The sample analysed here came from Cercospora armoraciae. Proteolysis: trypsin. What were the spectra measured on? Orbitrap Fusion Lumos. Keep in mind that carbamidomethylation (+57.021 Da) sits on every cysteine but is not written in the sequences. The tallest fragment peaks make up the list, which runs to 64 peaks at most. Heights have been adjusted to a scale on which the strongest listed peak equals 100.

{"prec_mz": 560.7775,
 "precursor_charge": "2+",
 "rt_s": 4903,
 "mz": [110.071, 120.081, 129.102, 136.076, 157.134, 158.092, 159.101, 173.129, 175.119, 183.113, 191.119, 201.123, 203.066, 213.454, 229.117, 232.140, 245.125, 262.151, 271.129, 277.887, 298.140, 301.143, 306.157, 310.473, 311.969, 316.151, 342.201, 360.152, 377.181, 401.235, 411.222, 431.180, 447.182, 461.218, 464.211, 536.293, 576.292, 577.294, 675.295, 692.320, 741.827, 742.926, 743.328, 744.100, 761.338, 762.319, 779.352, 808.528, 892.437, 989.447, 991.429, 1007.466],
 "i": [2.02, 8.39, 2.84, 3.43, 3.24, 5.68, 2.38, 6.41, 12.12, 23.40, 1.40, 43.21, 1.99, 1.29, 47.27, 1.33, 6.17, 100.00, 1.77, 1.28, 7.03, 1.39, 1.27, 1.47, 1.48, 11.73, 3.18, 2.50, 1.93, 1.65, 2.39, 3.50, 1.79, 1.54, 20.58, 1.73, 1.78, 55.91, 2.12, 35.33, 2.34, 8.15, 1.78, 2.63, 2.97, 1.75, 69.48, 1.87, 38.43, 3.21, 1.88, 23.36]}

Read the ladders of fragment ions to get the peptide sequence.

For precursor m/z 560.7775 and charge 2+: neutral mass 1119.540 Da.

The y-ion series, read from the C-terminus, with a start of 19.018 (water plus a proton):
y1 175.119: +156.101 = R
y2 262.151: +87.032 = S
y3 377.181: +115.030 = D
y4 464.211: +87.030 = S
y5 577.294: +113.083 = L/I
y6 692.320: +115.026 = D
y7 779.352: +87.032 = S
y8 892.437: +113.085 = L/I
y9 1007.466: +115.029 = D
Subtracting the last y ion from MH+: 113.08 = L/I

b series | from N-terminus | start H+ (1.007):
b2 229.117: +228.110 = tentatively D + L/I, or E + V, or M + P, order unknown
b3 342.201: +113.084 = L/I

The matching sequence is LDLSDLSDSR, which has a calculated mass of 1119.541 Da. Telling L from I takes more than these masses.

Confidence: 99%
Marked peaks: y1 +R 175.119; y2 +S 262.151; y3 +D 377.181; y4 +S 464.211; y5 +L 577.294; y6 +D 692.320; y7 +S 779.352; y8 +L 892.437; y9 +D 1007.466; b2 +LD 229.117; b3 +L 342.201; y1-NH3 158.092; y2-NH3 245.125; y3-NH3 360.152; y4-NH3 447.182; y6-NH3 675.295; y7-H2O 761.338; y7-NH3 762.319; y9-H2O 989.447; b4-H2O 411.222; a2 201.123; internal-SD 203.066; internal-DLS-H2O 298.140; internal-DLS 316.151; internal-DLSD 431.180